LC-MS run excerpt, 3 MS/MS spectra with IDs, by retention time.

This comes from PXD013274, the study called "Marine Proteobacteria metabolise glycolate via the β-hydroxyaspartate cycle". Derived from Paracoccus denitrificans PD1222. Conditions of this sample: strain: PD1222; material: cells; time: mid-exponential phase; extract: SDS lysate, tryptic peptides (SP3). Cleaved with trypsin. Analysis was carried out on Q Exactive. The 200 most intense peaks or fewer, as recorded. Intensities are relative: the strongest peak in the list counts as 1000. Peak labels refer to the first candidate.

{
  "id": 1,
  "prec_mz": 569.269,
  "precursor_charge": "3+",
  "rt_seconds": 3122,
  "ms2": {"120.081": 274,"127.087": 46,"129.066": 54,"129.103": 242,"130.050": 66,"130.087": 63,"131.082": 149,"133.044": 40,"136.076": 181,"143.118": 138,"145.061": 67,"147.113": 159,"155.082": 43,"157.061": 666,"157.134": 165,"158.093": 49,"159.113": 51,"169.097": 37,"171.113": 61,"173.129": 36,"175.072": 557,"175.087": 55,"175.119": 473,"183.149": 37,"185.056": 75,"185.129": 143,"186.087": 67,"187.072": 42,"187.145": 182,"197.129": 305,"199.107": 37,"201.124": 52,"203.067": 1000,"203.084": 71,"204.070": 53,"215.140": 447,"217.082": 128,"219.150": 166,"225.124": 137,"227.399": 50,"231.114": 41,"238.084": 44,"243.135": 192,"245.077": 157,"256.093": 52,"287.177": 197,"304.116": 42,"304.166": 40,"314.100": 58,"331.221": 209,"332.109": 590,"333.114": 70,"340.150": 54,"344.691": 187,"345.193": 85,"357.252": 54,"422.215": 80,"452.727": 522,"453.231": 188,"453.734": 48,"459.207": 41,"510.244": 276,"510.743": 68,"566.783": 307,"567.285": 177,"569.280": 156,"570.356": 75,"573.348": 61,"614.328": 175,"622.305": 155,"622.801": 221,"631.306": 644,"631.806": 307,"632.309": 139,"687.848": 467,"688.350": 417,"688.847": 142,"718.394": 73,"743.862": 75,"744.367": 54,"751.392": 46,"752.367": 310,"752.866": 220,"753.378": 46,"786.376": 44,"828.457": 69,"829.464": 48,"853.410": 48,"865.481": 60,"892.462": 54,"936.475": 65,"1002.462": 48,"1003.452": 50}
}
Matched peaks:
* 203.067 = b2
* 631.306 = y10^2
* 332.109 = b3
* 175.072 = a2
* 452.727 = y7^2
* 175.119 = y1
* 687.848 = y11^2
* 215.140 = internal EI-CO
* 688.350 = y11^2+i
* 752.367 = y12^2
* 566.783 = y9^2
* 631.806 = y10^2+i
* 510.244 = y8^2
* 622.801 = y10-H2O^2+i
* 752.866 = y12^2+i
* 331.221 = y2
* 287.177 = y4^2
* 243.135 = internal EI
* 453.231 = y7^2+i
* 344.691 = y5^2
* 567.285 = y9^2+i
* 245.077 = internal DE
* 622.305 = y10-H2O^2
* 688.847 = y11^2+2i
* 632.309 = y10^2+2i
* 225.124 = internal EI-H2O
* 217.082 = internal DT
* 345.193 = y5^2+i
* 743.862 = y12-NH3^2
* 185.056 = b2-H2O
* 333.114 = b3+i
* 510.743 = y8^2+i
* 573.348 = y4
* 314.100 = b3-H2O
* 744.367 = y12-NH3^2+i
* 204.070 = b2+i
* 158.093 = y1-NH3
* 453.734 = y7^2+2i
* 786.376 = y6-NH3
* 304.116 = a3
* 459.207 = internal EIDT
Assignment: SDEIEIDTDDLERR (0.99)
Modifications: none
Theoretical neutral mass: 1704.7802 Da
Share of listed intensity explained: 65%
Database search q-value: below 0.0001
Organism: Paracoccus denitrificans

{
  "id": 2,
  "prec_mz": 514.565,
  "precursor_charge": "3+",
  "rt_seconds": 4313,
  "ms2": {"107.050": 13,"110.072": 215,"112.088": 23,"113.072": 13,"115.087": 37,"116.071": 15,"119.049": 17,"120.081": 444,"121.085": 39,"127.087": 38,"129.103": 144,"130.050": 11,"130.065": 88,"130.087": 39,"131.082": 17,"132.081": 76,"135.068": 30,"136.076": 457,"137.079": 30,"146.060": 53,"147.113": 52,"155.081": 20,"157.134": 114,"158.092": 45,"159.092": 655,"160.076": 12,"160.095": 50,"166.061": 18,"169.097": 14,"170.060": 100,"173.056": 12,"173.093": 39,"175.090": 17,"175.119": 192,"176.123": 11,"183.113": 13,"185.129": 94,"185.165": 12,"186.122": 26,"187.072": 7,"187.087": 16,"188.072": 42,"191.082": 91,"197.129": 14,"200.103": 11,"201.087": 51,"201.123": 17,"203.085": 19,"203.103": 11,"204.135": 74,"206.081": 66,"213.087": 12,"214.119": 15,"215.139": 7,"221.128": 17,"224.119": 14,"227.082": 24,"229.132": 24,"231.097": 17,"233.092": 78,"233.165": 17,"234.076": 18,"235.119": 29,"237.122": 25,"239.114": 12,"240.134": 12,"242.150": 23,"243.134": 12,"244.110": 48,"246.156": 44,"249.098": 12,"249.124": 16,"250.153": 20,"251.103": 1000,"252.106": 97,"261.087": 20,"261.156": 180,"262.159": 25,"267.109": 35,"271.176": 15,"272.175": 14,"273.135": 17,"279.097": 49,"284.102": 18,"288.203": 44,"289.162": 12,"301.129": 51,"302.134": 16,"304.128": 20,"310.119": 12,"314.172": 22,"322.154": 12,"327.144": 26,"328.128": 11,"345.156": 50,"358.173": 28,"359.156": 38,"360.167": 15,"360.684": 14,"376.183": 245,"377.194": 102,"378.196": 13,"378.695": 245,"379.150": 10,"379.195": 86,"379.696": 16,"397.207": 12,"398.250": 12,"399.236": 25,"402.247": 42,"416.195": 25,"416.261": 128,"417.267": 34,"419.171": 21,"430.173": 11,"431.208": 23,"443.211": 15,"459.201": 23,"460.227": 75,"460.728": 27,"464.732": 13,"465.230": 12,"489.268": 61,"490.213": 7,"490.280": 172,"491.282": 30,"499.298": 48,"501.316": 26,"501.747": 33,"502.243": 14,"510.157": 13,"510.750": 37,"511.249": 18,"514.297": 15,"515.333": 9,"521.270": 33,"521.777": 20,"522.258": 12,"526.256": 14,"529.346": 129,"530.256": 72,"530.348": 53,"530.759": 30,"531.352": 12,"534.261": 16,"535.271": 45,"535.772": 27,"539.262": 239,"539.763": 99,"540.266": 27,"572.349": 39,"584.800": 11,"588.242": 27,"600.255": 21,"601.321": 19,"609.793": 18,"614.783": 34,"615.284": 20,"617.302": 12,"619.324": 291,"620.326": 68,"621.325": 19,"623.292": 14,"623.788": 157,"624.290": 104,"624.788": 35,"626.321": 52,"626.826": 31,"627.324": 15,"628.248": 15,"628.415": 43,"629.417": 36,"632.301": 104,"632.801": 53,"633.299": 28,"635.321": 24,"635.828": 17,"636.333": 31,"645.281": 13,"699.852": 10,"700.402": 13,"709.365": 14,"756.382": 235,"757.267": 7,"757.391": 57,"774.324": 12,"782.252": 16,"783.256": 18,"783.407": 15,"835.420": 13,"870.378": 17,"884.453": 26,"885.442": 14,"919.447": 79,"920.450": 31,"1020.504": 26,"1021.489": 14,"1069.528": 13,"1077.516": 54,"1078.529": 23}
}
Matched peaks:
* 251.103 = a2
* 159.092 = imm W
* 136.076 = imm Y
* 619.324 = y5
* 378.695 = y6^2
* 539.262 = y9^2
* 756.382 = y6
* 110.072 = imm H
* 175.119 = y1
* 490.280 = y4
* 623.788 = y10-NH3^2
* 624.290 = y10-NH3^2+i
* 632.301 = y10^2
* 377.194 = y3
* 539.763 = y9^2+i
* 252.106 = a2+i
* 379.195 = y6^2+i
* 919.447 = y7
* 460.227 = y7^2
* 530.256 = y9-H2O^2
* 620.326 = y5+i
* 757.391 = y6+i
* 1077.516 = y9
* 632.801 = y10^2+i
* 301.129 = internal YH
* 160.095 = imm W+i
* 345.156 = internal WGT
* 279.097 = b2
* 244.110 = internal WG
* 158.092 = y1-NH3
* 246.156 = y2
* 510.750 = y8^2
* 624.788 = y10-NH3^2+2i
* 267.109 = internal HE
* 501.747 = y8-H2O^2
* 920.450 = y7+i
* 137.079 = imm Y+i
* 491.282 = y4+i
* 530.759 = y9-H2O^2+i
* 633.299 = y10^2+2i
* 540.266 = y9^2+2i
* 460.728 = y7^2+i
* 327.144 = internal WGT-H2O
* 229.132 = y2-NH3
* 459.201 = internal GTYH
* 112.088 = imm R-NH3
* 261.087 = b2-H2O
* 621.325 = y5+2i
* 203.085 = internal MA
* 511.249 = y8^2+i
* 175.090 = internal MA-CO
* 273.135 = internal YH-CO
* 302.134 = internal YH+i
* 379.696 = y6^2+2i
* 360.167 = y3-NH3
* 623.292 = y10-H2O^2
* 378.196 = y3+i
* 243.134 = internal EL
* 239.114 = internal HE-CO
* 249.098 = internal HE-H2O
* 176.123 = y1+i
* 430.173 = internal YHE
* 215.139 = internal EL-CO
Assignment: DYWGTYHELMAR (0.99)
Modifications: none
Theoretical neutral mass: 1540.6769 Da
Share of listed intensity explained: 56%
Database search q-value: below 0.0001
Organism: Paracoccus denitrificans

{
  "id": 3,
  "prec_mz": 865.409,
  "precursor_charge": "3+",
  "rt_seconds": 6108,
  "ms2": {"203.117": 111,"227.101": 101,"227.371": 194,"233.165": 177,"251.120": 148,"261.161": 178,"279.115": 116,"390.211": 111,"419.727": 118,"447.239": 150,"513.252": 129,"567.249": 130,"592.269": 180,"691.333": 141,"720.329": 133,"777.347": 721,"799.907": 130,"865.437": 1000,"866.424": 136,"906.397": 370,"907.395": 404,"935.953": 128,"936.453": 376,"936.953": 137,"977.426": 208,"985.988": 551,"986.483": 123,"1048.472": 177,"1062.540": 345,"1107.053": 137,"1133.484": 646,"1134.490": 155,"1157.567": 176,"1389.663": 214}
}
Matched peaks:
* 777.347 = y8
* 907.395 = b9
* 906.397 = y9
* 1389.663 = y14
* 977.426 = y10
* 592.269 = y6
* 1048.472 = y11
* 720.329 = y7
* 799.907 = y17-H2O^2
* 513.252 = b5-H2O
Assignment: GTC(cam)VLFGDGAGAVVLEAAEGQGSSADR (0.90)
Modifications: carbamidomethylation on C3
Theoretical neutral mass: 2593.2078 Da
Share of listed intensity explained: 32%
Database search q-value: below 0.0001
Organism: Paracoccus denitrificans